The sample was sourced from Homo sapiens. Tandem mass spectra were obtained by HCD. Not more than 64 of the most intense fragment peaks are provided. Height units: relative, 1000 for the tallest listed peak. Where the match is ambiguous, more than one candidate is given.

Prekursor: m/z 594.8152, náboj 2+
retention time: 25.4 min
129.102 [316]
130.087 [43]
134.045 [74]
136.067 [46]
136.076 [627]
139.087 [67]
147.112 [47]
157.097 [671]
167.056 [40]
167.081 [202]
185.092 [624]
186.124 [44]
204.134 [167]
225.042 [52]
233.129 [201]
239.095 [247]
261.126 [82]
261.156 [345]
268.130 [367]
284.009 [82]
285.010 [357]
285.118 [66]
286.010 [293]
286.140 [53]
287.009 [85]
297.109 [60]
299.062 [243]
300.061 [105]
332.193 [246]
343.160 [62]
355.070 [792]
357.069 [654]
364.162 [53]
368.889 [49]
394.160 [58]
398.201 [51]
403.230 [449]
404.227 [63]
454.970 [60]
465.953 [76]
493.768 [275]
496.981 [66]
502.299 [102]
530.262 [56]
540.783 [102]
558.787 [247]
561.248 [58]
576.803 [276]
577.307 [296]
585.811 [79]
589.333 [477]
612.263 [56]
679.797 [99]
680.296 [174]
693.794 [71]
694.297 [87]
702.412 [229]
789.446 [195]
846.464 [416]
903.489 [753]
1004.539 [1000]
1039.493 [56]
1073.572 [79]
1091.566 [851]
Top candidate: PSTGGSLSVAAGGK
ID confidence: 99%
Matched intensity: 56%; From protein: Charged multivesicular body protein 2a (CHMP2A, O43633); Position in protein: 183-196; Protein's organism: Homo sapiens; Order taken from the database: none
Fragment assignments:
129.102 [316] <y1-H2O>
130.087 [43] <y1-NH3>
134.045 [74] <?>
136.067 [46] <?>
136.076 [627] <?>
139.087 [67] <?>
147.112 [47] <y1>
157.097 [671] <a2>
167.056 [40] <?>
167.081 [202] <b2-H2O>
185.092 [624] <b2>
186.124 [44] <y2-H2O>
204.134 [167] <y2>
225.042 [52] <?>
233.129 [201] <?>
239.095 [247] <?>
261.126 [82] <?>
261.156 [345] <y3>
268.130 [367] <b3-H2O>
284.009 [82] <?>
285.010 [357] <?>
285.118 [66] <?>
286.010 [293] <?>
286.140 [53] <b3>
287.009 [85] <?>
297.109 [60] <?>
299.062 [243] <?>
300.061 [105] <?>
332.193 [246] <y4>
343.160 [62] <b4>
355.070 [792] <?>
357.069 [654] <?>
364.162 [53] <?>
368.889 [49] <?>
394.160 [58] <?>
398.201 [51] <?>
403.230 [449] <y5>
404.227 [63] <?>
454.970 [60] <?>
465.953 [76] <?>
493.768 [275] <y12-H2O^2>
496.981 [66] <?>
502.299 [102] <y6>
530.262 [56] <?>
540.783 [102] <?>
558.787 [247] <?>
561.248 [58] <?>
576.803 [276] <?>
577.307 [296] <?>
585.811 [79] <prec-H2O^2>
589.333 [477] <y7>
612.263 [56] <?>
679.797 [99] <?>
680.296 [174] <?>
693.794 [71] <?>
694.297 [87] <?>
702.412 [229] <y8>
789.446 [195] <y9>
846.464 [416] <y10>
903.489 [753] <y11>
1004.539 [1000] <y12>
1039.493 [56] <?>
1073.572 [79] <?>
1091.566 [851] <y13>